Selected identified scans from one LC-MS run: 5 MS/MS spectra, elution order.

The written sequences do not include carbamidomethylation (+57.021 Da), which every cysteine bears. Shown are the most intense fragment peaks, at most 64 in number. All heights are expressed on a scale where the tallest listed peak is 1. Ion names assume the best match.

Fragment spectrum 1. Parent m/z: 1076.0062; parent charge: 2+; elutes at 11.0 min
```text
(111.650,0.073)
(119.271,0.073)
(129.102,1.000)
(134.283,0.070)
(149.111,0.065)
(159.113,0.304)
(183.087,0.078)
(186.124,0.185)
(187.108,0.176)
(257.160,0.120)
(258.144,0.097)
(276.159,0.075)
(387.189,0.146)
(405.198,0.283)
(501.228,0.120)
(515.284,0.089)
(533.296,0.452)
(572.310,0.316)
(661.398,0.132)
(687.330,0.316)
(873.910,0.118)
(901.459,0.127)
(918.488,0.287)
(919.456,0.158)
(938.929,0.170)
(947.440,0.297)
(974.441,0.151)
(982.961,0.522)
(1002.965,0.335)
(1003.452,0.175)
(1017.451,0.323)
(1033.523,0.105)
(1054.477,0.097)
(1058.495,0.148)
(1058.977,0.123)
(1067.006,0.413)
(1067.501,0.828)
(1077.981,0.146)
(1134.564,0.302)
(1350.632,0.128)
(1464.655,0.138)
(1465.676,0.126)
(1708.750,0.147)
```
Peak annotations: 276.159 = y(2)+ +EK; 405.198 = y(3)+ +E; 533.296 = y(4)+ +K; 661.398 = y(5)+ +K; 918.488 = y(7)+ +QE; 1033.523 = y(8)+ +D; 1134.564 = y(9)+ +T; 1350.632 = y(11)+ +TD; 1708.750 = y(14)+ +EDN; 947.440 = y(16)++ +GK; 982.961 = y(17)++ +A; 187.108 = b(2)+ +SV; 258.144 = b(3)+ +A; 572.310 = b(6)+ +GKE; 687.330 = b(7)+ +D; 1017.451 = b(10)+ +NTD; 873.910 = b(16)++; 1002.965 = b(18)++ +EE; 129.102 = y(1)-H2O+; 387.189 = y(3)-H2O+; 515.284 = y(4)-H2O+; 901.459 = y(7)-NH3+; 938.929 = y(16)-NH3++; 974.441 = y(17)-NH3++; 159.113 = a(2)+; 1067.006 = p-H2O++; 1067.501 = p-NH3++; 186.124 = GK internal; 257.160 = AGK internal; 501.228 = DQEK internal
Suggested sequence: SVAGKEDNTDTDQEKKEEK, 99%
PTMs: none
Precursor mass error: +0.2 ppm
Share of listed intensity explained: 85%

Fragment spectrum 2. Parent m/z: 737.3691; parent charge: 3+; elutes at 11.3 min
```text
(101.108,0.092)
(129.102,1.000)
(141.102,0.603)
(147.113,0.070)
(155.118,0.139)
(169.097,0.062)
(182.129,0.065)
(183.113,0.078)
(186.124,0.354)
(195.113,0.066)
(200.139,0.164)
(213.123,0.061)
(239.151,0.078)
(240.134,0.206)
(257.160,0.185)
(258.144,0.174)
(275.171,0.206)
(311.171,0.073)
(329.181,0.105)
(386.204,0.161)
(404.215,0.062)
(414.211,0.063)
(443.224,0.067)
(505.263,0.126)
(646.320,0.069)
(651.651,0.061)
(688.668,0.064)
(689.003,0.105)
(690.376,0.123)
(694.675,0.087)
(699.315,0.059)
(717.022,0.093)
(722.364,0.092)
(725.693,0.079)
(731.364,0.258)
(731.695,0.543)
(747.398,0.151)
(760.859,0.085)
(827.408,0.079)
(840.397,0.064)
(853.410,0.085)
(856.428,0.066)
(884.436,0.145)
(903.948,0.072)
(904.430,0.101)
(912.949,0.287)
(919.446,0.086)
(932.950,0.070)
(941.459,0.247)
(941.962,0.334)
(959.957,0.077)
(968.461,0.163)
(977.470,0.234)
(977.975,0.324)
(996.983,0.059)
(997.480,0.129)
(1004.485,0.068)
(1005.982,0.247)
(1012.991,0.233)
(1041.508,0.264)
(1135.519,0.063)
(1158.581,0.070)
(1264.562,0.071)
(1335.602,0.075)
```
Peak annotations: 690.376 = y(6)+; 747.398 = y(7)+ +G; 919.446 = y(9)+ +GD; 1158.581 = y(12)+ +PAA; 884.436 = y(20)++; 912.949 = y(21)++ +G; 941.459 = y(22)++ +G; 1005.982 = y(23)++ +E; 1041.508 = y(24)++ +A; 200.139 = b(2)+ +KA; 329.181 = b(3)+ +E; 386.204 = b(4)+ +G; 443.224 = b(5)+ +G; 827.408 = b(10)+; 414.211 = b(10)++; 646.320 = b(16)++; 760.859 = b(19)++ +GDG; 186.124 = y(2)-H2O+; 903.948 = y(21)-H2O++; 904.430 = y(21)-NH3++; 932.950 = y(22)-NH3++; 996.983 = y(23)-H2O++; 997.480 = y(23)-NH3++; 182.129 = b(2)-H2O+; 183.113 = b(2)-NH3+; 311.171 = b(3)-H2O+; 101.108 = a(1)+; 731.364 = p-H2O+++; 731.695 = p-NH3+++; 141.102 = AP-CO internal; 169.097 = AP internal; 240.134 = APA internal; 257.160 = QK internal; 941.962 = y(22)++ 13C
Suggested sequence: KAEGGGGGGRPGAPAAGDGKTEQKG, 90%
PTMs: none
Precursor mass error: +0.9 ppm
Share of listed intensity explained: 58%

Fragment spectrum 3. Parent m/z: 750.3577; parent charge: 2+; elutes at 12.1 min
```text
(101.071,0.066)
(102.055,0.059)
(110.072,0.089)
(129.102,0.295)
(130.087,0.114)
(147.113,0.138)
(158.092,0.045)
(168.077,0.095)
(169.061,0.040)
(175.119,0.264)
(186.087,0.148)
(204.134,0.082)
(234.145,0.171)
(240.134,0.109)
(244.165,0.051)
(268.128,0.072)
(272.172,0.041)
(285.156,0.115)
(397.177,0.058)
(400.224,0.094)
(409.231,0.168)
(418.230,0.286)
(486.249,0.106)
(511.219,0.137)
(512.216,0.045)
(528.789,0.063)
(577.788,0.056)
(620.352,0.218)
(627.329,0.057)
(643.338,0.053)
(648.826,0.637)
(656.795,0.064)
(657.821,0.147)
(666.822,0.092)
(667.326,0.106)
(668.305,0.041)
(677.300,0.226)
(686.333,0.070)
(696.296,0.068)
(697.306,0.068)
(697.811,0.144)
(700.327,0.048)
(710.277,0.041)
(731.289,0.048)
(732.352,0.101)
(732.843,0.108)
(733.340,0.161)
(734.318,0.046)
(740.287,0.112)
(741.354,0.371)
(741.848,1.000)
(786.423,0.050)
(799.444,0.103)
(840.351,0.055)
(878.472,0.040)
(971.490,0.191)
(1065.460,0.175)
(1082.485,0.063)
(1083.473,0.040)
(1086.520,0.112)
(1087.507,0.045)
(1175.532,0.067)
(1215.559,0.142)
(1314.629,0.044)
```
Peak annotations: 147.113 = y(1)+ +K; 234.145 = y(2)+ +S; 418.230 = y(4)+ +PS; 643.338 = y(6)+ +PQ; 799.444 = y(7)+ +R; 400.224 = y(7)++; 971.490 = y(9)+ +GD; 486.249 = y(9)++; 1086.520 = y(10)+ +D; 1215.559 = y(11)+ +E; 1314.629 = y(12)+ +V; 657.821 = y(12)++; 686.333 = y(13)++ +G; 186.087 = b(2)+ +QG; 285.156 = b(3)+ +V; 1082.485 = b(10)+; 677.300 = b(13)++ +PSS; 129.102 = y(1)-H2O+; 130.087 = y(1)-NH3+; 168.077 = b(2)-H2O+; 169.061 = b(2)-NH3+; 268.128 = b(3)-NH3+; 511.219 = b(5)-H2O+; 840.351 = b(8)-NH3+; 1065.460 = b(10)-NH3+; 668.305 = b(13)-H2O++; 101.071 = a(1)+; 158.092 = a(2)+; 741.354 = p-H2O++; 741.848 = p-NH3++; 102.055 = imm(E)
Suggested sequence: QGVEDGDRPQPSSK, 99%
PTMs: none
Precursor mass error: -0.2 ppm
Share of listed intensity explained: 59%

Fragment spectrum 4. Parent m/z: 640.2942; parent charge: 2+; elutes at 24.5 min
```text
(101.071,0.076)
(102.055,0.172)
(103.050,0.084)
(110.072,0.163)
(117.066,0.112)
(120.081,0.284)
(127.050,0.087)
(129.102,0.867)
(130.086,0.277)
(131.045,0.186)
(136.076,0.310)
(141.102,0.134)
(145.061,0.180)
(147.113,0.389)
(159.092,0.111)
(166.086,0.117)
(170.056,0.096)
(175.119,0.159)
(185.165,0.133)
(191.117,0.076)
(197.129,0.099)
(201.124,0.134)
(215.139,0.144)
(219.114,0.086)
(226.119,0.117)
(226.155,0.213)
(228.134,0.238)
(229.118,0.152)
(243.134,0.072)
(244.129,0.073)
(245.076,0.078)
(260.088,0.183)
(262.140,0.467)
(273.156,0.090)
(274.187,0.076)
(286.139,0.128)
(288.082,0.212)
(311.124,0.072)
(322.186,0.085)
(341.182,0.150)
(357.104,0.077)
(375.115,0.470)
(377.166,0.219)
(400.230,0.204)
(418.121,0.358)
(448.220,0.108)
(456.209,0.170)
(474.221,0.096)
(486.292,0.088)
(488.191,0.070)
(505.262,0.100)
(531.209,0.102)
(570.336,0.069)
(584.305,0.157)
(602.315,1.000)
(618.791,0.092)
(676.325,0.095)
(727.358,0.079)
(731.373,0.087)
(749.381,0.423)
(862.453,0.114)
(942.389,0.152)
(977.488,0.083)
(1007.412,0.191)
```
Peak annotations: 147.113 = y(1)+ +K; 262.140 = y(2)+ +D; 377.166 = y(3)+ +D; 505.262 = y(4)+ +K; 602.315 = y(5)+ +P; 749.381 = y(6)+ +F; 977.488 = y(8)+ +DL; 131.045 = b(1)+ +[Carbamyl]-S; 418.121 = b(4)+ +GDD; 531.209 = b(5)+ +L; 129.102 = y(1)-H2O+; 130.086 = y(1)-NH3+; 244.129 = y(2)-H2O+; 584.305 = y(5)-H2O+; 731.373 = y(6)-H2O+; 170.056 = b(2)-H2O+; 103.050 = a(1)+; 288.082 = GDD internal; 341.182 = PKD internal; 456.209 = PKDD internal; 120.081 = imm(F)
Suggested sequence: [Carbamyl]-SGDDLFPKDDK, 99%
PTMs: carbamylation on the N-terminus
Precursor mass error: +0.8 ppm
Share of listed intensity explained: 50%

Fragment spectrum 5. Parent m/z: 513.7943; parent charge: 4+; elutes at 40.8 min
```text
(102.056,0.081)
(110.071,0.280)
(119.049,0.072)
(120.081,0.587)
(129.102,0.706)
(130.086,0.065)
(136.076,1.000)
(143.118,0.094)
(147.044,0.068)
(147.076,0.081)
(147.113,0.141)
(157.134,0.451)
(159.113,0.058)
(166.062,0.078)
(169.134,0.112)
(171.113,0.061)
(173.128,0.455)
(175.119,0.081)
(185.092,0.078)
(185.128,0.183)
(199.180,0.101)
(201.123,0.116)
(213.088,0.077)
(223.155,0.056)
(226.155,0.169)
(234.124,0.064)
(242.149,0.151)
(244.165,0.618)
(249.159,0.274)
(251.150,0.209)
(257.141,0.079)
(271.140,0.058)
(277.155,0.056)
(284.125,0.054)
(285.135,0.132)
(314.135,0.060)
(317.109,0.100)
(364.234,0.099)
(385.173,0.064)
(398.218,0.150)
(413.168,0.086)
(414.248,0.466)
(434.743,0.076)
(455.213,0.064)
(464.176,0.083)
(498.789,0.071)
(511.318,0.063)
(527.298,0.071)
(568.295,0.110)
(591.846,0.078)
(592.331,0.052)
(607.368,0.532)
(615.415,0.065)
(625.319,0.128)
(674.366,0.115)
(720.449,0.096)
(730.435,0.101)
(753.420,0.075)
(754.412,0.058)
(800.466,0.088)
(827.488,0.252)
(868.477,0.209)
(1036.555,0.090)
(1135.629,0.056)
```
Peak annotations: 147.113 = y(1)+ +K; 244.165 = y(2)+ +P; 868.477 = y(8)+; 434.743 = y(8)++; 498.789 = y(9)++ +K; 591.846 = y(11)++ +SV; 277.155 = b(2)+ +YL; 527.298 = b(4)+ +IH; 674.366 = b(5)+ +F; 129.102 = y(1)-H2O+; 130.086 = y(1)-NH3+; 226.155 = y(2)-H2O+; 249.159 = a(2)+; 284.125 = PGE internal; 364.234 = LIH internal; 398.218 = IHF internal; 413.168 = PGEE internal; 625.319 = PGEEVI internal; 102.056 = imm(E); 110.071 = imm(H); 120.081 = imm(F); 136.076 = imm(Y)
Suggested sequence: YLIHFPVSVKPGEEVIPK, 90%
PTMs: none
Precursor mass error: +1.2 ppm
Share of listed intensity explained: 49%

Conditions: This sample is of Homo sapiens origin. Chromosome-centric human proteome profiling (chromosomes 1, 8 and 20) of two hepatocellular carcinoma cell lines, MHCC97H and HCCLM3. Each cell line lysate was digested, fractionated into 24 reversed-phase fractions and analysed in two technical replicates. Recorded for this sample: run type: fraction series; strain: MHCC97H; material: cells; health: hepatocellular carcinoma; method: Q Exactive, data-dependent LC-MS/MS. Fragmentation was done with HCD.